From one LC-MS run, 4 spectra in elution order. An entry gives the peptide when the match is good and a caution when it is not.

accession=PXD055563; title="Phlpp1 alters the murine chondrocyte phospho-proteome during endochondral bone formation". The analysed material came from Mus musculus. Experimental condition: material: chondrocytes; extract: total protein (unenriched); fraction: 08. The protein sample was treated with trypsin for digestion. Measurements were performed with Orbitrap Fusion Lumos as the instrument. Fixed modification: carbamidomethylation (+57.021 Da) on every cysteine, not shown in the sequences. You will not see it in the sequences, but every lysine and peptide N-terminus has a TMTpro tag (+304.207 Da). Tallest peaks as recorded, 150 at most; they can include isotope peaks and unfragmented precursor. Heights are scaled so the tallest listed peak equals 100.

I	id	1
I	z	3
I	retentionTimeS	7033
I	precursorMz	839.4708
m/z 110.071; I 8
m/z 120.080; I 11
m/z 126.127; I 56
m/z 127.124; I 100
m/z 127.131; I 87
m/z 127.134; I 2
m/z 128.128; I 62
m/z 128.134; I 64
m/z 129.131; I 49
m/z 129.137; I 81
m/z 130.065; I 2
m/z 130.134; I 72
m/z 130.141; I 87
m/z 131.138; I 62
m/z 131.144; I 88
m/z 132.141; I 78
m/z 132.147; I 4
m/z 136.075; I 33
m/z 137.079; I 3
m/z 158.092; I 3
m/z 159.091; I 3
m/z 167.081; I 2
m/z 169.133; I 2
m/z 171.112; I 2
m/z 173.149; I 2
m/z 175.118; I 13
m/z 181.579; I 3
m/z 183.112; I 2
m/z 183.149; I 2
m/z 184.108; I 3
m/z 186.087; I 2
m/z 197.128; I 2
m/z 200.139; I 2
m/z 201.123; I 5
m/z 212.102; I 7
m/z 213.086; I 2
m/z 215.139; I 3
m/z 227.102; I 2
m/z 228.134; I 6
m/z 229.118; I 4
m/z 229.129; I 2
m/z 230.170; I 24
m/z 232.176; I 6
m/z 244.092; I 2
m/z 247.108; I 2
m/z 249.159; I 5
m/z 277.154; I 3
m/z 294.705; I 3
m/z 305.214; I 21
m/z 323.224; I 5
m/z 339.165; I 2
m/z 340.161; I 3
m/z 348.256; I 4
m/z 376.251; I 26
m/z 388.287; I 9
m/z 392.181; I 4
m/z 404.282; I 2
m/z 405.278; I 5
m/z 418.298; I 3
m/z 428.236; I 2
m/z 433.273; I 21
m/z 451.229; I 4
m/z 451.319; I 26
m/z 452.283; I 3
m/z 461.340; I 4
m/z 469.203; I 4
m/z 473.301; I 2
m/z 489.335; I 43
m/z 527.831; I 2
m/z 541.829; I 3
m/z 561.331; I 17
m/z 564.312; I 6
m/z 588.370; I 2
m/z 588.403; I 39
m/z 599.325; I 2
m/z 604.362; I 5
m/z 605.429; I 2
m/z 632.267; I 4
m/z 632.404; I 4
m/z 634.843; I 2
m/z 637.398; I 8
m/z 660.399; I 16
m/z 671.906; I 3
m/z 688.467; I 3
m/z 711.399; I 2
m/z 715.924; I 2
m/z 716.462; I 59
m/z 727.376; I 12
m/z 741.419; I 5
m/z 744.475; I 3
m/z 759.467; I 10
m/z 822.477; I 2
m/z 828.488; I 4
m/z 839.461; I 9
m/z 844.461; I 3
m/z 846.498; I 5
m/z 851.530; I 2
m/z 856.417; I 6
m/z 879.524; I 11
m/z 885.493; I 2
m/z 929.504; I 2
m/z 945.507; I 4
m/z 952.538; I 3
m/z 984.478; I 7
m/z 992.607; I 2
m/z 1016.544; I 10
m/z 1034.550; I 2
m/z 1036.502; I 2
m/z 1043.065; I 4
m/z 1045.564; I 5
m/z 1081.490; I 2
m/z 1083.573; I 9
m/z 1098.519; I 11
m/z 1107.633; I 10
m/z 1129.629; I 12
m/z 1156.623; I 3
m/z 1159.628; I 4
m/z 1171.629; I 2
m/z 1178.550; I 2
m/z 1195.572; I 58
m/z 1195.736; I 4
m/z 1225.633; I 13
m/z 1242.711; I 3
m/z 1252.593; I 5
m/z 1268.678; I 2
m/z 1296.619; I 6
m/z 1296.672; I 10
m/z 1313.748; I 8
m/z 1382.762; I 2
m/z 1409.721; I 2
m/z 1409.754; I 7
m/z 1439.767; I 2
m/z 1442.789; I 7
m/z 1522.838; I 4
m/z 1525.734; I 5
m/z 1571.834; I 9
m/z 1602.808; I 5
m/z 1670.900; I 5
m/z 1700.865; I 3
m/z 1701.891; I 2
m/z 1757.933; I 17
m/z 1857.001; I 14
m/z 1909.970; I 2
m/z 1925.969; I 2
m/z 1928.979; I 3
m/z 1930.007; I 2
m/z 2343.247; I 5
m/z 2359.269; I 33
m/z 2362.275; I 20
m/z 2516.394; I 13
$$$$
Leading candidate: QQVVSVEEALLATGQWK and a sodium ion in place of a proton (+21.982 Da), position not fixed by the fragments (90%)
Assigned peaks: 451.319 y1 | 637.398 y2 | 822.477 y4 | 1442.789 y10 | 1571.834 y11 | 1670.900 y12 | 1757.933 y13 | 1857.001 y14 | 433.273 b1 | 561.331 b2 | 660.399 b3 | 759.467 b4 | 846.498 b5 | 1225.633 b8 | 1296.672 b9 | 1409.754 b10 | 1522.838 b11 | 828.488 b5-H2O | 405.278 a1 | 632.404 a3 | 1268.678 a9 | 2516.394 precursor | 159.091 immonium W | 305.214 intact tag | 126.127 tag reporter | 127.124 tag reporter | 127.131 tag reporter | 127.134 tag reporter | 128.128 tag reporter | 128.134 tag reporter | 129.131 tag reporter | 129.137 tag reporter | 130.134 tag reporter | 130.141 tag reporter | 131.138 tag reporter | 131.144 tag reporter | 132.141 tag reporter | 132.147 tag reporter

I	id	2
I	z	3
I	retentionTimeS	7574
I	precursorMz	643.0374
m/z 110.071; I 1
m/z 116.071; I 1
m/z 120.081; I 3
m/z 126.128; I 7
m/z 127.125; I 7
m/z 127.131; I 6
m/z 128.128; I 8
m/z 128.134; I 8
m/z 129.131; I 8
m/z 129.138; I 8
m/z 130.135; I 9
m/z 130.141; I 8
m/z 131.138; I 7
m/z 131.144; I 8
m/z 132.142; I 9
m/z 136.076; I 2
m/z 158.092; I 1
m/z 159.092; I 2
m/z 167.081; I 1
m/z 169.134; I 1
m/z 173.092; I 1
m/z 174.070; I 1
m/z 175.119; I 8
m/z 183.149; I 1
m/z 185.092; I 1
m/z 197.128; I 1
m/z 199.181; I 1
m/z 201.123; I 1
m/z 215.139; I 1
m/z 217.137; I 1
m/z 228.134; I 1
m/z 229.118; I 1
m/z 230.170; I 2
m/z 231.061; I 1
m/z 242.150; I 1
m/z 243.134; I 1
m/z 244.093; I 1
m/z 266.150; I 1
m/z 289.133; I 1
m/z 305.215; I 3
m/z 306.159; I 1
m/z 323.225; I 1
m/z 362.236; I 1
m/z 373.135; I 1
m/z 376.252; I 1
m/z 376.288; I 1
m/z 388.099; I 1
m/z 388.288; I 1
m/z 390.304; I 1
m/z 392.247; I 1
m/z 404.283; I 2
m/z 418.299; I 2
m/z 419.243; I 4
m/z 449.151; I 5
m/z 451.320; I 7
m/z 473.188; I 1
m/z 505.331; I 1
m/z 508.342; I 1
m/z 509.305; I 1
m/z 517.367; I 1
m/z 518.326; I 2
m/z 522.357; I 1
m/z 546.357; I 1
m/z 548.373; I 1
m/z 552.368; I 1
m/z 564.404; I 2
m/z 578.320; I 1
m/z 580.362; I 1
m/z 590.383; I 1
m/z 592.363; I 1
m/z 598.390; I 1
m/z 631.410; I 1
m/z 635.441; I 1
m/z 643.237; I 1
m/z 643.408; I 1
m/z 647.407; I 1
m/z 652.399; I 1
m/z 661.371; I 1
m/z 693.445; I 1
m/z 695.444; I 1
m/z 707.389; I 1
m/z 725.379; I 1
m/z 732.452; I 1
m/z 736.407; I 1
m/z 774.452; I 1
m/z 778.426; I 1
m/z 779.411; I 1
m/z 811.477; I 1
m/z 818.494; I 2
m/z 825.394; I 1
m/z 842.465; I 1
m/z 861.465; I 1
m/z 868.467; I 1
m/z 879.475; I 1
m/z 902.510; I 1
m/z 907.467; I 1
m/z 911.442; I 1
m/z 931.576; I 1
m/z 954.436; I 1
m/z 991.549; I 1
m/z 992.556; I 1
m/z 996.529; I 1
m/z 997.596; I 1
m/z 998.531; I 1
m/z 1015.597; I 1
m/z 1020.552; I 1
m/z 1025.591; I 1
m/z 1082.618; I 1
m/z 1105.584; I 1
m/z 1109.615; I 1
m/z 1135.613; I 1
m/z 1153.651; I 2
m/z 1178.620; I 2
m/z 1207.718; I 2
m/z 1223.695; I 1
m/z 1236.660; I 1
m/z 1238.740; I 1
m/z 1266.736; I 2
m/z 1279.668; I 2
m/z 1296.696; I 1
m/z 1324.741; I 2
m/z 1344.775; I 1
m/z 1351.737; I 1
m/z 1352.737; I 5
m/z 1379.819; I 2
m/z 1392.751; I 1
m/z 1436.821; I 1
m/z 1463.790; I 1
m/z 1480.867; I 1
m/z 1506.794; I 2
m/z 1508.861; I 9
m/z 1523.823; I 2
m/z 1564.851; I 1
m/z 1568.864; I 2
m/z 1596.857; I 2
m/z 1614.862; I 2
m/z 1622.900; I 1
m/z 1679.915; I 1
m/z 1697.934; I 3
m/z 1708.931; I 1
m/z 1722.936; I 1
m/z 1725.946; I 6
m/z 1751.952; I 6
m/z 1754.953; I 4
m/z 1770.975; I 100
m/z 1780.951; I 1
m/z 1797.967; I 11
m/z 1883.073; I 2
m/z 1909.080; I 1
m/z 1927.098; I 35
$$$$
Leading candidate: unidentified

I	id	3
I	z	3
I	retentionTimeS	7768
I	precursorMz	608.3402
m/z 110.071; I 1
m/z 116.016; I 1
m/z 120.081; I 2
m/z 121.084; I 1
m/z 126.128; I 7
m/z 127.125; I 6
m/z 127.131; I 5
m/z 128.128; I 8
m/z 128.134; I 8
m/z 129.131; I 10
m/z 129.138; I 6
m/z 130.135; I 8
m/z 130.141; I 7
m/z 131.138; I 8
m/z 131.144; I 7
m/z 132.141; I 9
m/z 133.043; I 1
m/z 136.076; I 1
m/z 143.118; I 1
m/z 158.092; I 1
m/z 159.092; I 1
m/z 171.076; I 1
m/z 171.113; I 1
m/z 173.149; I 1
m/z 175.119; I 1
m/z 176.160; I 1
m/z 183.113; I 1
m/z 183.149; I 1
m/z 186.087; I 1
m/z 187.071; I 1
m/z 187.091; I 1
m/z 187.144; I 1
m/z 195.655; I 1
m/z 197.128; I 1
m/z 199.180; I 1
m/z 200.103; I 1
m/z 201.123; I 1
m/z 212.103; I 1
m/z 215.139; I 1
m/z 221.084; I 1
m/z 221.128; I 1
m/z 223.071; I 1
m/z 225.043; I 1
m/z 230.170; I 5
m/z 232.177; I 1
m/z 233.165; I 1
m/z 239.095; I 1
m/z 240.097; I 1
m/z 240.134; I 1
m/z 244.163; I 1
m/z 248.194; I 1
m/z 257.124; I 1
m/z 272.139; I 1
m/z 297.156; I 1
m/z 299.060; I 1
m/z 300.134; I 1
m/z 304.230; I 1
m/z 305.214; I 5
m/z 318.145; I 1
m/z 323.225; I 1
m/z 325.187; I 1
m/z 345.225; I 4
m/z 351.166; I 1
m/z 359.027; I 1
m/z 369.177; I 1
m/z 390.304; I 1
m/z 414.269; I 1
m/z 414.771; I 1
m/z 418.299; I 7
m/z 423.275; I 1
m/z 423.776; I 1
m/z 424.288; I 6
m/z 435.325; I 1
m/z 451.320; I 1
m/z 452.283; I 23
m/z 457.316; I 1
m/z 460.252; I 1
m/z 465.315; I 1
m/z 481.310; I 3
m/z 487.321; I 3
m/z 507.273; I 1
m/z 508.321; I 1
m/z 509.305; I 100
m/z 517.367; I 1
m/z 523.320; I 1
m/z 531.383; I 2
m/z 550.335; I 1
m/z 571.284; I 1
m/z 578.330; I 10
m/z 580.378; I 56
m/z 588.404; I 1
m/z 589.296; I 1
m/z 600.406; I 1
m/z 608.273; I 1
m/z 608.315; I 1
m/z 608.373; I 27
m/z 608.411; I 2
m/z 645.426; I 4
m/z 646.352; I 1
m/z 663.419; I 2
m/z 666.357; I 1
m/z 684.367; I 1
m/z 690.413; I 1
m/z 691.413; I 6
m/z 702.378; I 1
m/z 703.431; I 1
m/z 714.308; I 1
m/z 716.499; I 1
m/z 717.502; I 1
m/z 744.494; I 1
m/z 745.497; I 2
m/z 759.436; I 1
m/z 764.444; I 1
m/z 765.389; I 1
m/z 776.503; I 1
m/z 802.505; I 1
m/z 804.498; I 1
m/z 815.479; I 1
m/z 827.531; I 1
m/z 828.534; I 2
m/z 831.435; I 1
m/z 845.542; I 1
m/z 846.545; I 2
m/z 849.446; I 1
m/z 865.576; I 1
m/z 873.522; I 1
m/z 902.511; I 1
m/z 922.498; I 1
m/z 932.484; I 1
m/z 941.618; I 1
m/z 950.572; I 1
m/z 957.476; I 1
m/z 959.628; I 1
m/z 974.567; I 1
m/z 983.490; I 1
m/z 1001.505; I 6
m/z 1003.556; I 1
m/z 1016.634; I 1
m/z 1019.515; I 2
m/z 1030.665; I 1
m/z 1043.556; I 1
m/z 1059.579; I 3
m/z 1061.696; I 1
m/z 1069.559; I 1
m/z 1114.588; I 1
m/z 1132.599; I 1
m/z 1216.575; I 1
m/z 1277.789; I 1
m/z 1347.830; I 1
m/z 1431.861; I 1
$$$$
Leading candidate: LCLIST[Dehydrated]FLEDGIR (50%) / LCLIS[Dehydrated]TFLEDGIR (25%)
Same sequence; the site is what is uncertain.
Assigned peaks for the leading candidate: 175.119 y1 | 345.225 y3 | 460.252 y4 | 589.296 y5 | 702.378 y6 | 849.446 y7 | 932.484 y8 | 1019.515 y9 | 1132.599 y10 | 418.299 b1 | 578.330 b2 | 691.413 b3 | 804.498 b4 | 974.567 b6 | 158.092 y1-NH3 | 571.284 y5-H2O | 684.367 y6-H2O | 831.435 y7-H2O | 1001.505 y9-H2O | 1114.588 y10-H2O | 873.522 b5-H2O | 390.304 a1 | 550.335 a2 | 663.419 a3 | 776.503 a4 | 120.081 immonium F | 133.043 immonium C(cam) | 305.214 intact tag | 126.128 tag reporter | 127.125 tag reporter | 127.131 tag reporter | 128.128 tag reporter | 128.134 tag reporter | 129.131 tag reporter | 129.138 tag reporter | 130.135 tag reporter | 130.141 tag reporter | 131.138 tag reporter | 131.144 tag reporter | 132.141 tag reporter | 121.084 immonium F isotope

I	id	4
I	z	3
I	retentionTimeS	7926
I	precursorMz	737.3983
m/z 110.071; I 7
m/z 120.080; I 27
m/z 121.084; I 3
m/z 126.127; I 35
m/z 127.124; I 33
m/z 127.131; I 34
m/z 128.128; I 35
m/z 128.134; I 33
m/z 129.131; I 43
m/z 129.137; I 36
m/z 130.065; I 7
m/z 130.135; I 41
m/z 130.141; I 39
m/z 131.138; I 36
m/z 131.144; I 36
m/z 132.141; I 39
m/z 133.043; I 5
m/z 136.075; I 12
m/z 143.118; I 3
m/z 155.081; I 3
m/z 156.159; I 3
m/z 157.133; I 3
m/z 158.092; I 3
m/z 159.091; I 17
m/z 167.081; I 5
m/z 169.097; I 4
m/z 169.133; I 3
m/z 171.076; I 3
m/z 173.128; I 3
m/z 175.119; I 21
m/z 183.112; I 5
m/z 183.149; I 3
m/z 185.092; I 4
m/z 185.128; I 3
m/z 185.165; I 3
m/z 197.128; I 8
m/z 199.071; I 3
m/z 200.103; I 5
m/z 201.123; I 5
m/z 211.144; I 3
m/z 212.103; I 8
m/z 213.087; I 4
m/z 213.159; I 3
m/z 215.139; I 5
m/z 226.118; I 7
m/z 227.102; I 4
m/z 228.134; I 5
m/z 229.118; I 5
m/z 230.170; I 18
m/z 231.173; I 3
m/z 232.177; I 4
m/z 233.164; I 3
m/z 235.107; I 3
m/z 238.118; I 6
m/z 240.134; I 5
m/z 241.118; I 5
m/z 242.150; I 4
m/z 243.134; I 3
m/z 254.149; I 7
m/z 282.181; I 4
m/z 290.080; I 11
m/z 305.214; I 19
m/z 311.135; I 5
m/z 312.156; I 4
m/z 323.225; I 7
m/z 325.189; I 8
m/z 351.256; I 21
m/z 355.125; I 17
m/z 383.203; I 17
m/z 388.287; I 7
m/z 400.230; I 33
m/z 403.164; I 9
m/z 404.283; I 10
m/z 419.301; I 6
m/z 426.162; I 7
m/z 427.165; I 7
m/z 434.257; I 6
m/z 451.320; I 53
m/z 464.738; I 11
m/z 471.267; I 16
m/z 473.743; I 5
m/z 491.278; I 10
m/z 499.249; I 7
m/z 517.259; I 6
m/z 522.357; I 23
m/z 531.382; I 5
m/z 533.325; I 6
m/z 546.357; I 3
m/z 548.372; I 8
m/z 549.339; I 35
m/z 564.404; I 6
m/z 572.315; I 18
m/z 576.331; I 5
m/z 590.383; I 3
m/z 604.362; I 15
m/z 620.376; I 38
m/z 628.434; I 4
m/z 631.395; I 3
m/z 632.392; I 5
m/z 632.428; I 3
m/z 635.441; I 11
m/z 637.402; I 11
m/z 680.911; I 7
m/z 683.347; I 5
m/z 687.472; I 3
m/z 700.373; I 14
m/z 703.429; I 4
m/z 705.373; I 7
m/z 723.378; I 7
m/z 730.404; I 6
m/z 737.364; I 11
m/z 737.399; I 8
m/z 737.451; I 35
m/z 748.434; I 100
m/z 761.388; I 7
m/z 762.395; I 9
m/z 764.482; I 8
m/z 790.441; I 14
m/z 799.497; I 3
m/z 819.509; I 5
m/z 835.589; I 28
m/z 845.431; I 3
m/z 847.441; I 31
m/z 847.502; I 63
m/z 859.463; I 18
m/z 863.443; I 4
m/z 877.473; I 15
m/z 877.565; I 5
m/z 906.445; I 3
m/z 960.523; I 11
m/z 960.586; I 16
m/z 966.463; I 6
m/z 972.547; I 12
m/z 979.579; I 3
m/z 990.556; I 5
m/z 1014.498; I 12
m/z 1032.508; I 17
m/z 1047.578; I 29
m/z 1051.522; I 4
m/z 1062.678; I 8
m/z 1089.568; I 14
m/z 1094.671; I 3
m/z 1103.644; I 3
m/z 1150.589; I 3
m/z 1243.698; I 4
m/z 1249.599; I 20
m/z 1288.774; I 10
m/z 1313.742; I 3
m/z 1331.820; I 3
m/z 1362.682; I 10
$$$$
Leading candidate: LMAQVLCELFQTAPQR selected as M+1 (99%)
Assigned peaks: 175.119 y1 | 400.230 y3 | 471.267 y4 | 572.315 y5 | 700.373 y6 | 847.441 y7 | 960.523 y8 | 1089.568 y9 | 1249.599 y10 | 1362.682 y11 | 549.339 b2 | 620.376 b3 | 748.434 b4 | 847.502 b5 | 960.586 b6 | 158.092 y1-NH3 | 383.203 y3-NH3 | 683.347 y6-NH3 | 819.509 a5 | 403.164 LCE internal | 120.080 immonium F | 133.043 immonium C(cam) | 305.214 intact tag | 126.127 tag reporter | 127.124 tag reporter | 127.131 tag reporter | 128.128 tag reporter | 128.134 tag reporter | 129.131 tag reporter | 129.137 tag reporter | 130.135 tag reporter | 130.141 tag reporter | 131.138 tag reporter | 131.144 tag reporter | 132.141 tag reporter | 121.084 immonium F isotope